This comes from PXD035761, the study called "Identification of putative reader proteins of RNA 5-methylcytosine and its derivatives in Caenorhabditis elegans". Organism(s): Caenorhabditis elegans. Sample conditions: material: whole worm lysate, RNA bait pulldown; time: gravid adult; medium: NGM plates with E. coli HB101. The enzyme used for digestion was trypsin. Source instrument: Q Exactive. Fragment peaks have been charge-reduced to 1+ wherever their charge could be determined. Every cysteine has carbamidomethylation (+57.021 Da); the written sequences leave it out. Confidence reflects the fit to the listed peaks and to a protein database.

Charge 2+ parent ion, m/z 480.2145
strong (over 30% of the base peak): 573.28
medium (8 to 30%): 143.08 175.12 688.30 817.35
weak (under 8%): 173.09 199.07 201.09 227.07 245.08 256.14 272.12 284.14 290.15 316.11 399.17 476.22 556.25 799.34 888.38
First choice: AAEDPWDR, near certain, 99%
Mass error: -0.0 ppm | Share of listed intensity explained: 99% | Bond coverage: 7 of 7 | Protein: Propionyl-CoA carboxylase beta chain, mitochondrial (pccb-1, Q20676) | Residues: 286-293 | Organism: Caenorhabditis elegans | Precursor neutral mass: 958.414 Da
Annotation:
y4	573.28
b2	143.08
y6	817.35
y5	688.30
y1	175.12
y3	476.22
int(AE)	201.09
int(AE-CO)	173.09
y7	888.38
int(ED-H2O)	227.07
y6-H2O	799.34
y4-NH3	556.25
int(ED)	245.08
int(AED)	316.11
y2	290.15
b3	272.12
int(PW)	284.14
int(DPW)	399.17
int(PW-CO)	256.14